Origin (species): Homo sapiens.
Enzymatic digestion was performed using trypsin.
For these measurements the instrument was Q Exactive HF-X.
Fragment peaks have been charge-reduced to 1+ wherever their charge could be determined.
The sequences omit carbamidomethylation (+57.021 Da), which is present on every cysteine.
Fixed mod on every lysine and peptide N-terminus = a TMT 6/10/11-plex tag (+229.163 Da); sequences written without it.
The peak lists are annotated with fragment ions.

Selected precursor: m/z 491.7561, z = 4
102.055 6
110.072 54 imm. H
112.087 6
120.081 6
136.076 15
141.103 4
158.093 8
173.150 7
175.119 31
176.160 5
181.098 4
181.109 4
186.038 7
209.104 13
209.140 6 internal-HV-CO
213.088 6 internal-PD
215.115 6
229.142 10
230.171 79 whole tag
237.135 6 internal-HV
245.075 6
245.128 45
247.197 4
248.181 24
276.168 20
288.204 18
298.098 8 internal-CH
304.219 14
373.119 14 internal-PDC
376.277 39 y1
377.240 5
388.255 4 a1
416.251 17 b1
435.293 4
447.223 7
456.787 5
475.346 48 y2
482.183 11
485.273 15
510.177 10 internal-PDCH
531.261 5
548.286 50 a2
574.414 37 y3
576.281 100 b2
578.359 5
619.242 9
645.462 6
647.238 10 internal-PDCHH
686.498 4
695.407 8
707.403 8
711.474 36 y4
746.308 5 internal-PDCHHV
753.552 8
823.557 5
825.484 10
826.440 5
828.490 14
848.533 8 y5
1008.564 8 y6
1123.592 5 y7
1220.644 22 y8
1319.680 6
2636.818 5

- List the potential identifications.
  WCPAPDCHHVVK
Match confidence: very strong, 99%

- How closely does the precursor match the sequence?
  Calculated m/z 491.7563 implies an error of -0.5 ppm.

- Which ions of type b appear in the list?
  b1 and b2.